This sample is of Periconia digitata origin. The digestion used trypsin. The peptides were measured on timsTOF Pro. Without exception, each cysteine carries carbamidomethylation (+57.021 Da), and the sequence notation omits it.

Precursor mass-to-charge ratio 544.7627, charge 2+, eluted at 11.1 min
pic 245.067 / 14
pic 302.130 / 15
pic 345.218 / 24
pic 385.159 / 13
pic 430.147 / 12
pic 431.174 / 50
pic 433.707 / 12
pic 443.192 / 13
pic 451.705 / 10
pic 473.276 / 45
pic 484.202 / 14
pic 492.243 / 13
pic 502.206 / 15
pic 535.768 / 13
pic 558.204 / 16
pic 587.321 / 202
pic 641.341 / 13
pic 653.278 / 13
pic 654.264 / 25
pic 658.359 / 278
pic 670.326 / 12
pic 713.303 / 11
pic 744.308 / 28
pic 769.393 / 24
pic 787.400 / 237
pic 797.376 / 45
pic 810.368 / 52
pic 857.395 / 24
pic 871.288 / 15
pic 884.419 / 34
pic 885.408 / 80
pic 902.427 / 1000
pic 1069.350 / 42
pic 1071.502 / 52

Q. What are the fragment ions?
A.
345.218	y3
473.276	y4
587.321	y5
658.359	y6
787.400	y7
902.427	y8
302.130	b3
431.174	b4
502.206	b5
744.308	b7
857.395	b8
641.341	y6-NH3
769.393	y7-H2O
884.419	y8-H2O
885.408	y8-NH3
492.243	y9-H2O^2+
484.202	b5-H2O
535.768	p-H2O^2+

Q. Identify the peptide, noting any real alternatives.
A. {"SVDEANQLGR": "99%"}

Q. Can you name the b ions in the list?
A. b3, b4, b5, b7 and b8.